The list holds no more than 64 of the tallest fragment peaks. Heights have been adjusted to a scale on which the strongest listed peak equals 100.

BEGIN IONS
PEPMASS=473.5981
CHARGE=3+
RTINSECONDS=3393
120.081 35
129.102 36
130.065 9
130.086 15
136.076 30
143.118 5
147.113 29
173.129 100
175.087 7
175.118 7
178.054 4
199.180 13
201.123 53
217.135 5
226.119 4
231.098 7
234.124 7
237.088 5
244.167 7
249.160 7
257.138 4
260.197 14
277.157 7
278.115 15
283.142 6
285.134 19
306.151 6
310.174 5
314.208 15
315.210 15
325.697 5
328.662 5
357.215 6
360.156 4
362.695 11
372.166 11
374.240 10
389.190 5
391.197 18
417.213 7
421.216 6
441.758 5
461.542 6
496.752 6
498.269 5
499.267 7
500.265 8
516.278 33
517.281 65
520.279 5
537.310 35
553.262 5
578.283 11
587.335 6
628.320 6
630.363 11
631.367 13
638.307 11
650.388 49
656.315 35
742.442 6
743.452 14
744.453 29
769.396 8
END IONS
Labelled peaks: 147.113 y1 +K, 260.197 y2 +L, 374.240 y3 +N, 650.388 y5 +IY, 325.697 y5²⁺, 285.134 b2 +FH, 372.166 b3 +S, 656.315 b6 +ING, 328.662 b6²⁺, 769.396 b7 +I, 129.102 y1-H2O, 130.086 y1-NH3, 357.215 y3-NH3, 520.279 y4-NH3, 234.124 b4-H2O²⁺, 638.307 b6-H2O, 257.138 a2, 628.320 a6, 391.197 internal IYN, 120.081 immonium F, 136.076 immonium Y
Candidate peptides:
1. FHSINGIIYNLK 99%
Matched intensity: 38%
Species: Dicentrarchus labrax
Measured neutral mass: 1417.772 Da
Residues whose order the peaks leave open: F1-H2, I4-G6, I8-Y9

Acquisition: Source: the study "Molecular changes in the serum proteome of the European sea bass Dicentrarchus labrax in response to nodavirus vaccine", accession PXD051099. The sample was prepared from Dicentrarchus labrax. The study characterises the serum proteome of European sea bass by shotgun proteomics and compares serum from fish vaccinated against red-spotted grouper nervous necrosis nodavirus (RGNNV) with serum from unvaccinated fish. Sample conditions: material: blood serum. The proteins had been digested by trypsin. Tandem mass spectra were obtained on Orbitrap Exploris 480.